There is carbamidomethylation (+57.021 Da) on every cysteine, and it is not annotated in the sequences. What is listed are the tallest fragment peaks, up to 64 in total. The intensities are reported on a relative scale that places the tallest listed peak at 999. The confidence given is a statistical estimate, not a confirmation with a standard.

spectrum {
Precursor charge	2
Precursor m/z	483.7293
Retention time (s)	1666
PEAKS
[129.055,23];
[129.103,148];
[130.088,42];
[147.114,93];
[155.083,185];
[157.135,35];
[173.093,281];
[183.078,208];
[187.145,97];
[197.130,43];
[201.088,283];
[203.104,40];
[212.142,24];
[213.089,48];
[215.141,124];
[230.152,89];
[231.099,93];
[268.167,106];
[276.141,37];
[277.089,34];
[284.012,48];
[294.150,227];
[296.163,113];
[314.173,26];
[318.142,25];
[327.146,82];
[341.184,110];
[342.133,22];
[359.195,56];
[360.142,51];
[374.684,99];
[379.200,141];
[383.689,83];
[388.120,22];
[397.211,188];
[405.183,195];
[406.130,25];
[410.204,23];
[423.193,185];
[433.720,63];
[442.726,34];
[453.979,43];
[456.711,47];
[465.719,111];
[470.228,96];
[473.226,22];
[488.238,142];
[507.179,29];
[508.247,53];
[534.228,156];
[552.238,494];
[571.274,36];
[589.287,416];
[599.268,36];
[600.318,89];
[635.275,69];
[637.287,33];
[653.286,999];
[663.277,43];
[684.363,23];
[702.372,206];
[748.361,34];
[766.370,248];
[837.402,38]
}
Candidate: EALTEEM(ox)K [99%]
Mods: oxidation on M7 | Chemical formula: C39H67N9O17S | Explained intensity: 81% | Cleavages seen: 7 of 7 | Measured neutral mass: 965.444 Da
Matched peaks: y1-H2O+ at 129.103, y1-NH3+ at 130.088, y1+ at 147.114, a2+ at 173.093, b2-H2O+ at 183.078, internal LT-CO at 187.145, internal LT-H2O at 197.130, b2+ at 201.088, internal TE-CO at 203.104, internal TE-H2O at 213.089, internal LT at 215.141, y2-CH4SO+ at 230.152, internal TE at 231.099, y2-H2O+ at 276.141, internal EM(ox) at 277.089, y2+ at 294.150, b3-H2O+ at 296.163, b3+ at 314.173, y5-H2O++ at 318.142, y5++ at 327.146, internal TEE-H2O at 342.133, y3-CH4SO+ at 359.195, internal TEE at 360.142, y6-H2O++ at 374.684, y6++ at 383.689, internal EEM(ox)-H2O at 388.120, b4-H2O+ at 397.211, y3-H2O+ at 405.183, internal EEM(ox) at 406.130, y7-H2O++ at 410.204, y3+ at 423.193, internal LTEE at 473.226, y4-CH4SO+ at 488.238, internal TEEM(ox) at 507.179, y4-H2O+ at 534.228, y4+ at 552.238, y5-CH4SO+ at 589.287, y5-H2O+ at 635.275, y5+ at 653.286, y6-CH4SO+ at 702.372, y6-H2O+ at 748.361, y6+ at 766.370, y7+ at 837.402

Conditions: The analysed material came from Homo sapiens. Digestion was done with trypsin. Peptides were fragmented with HCD.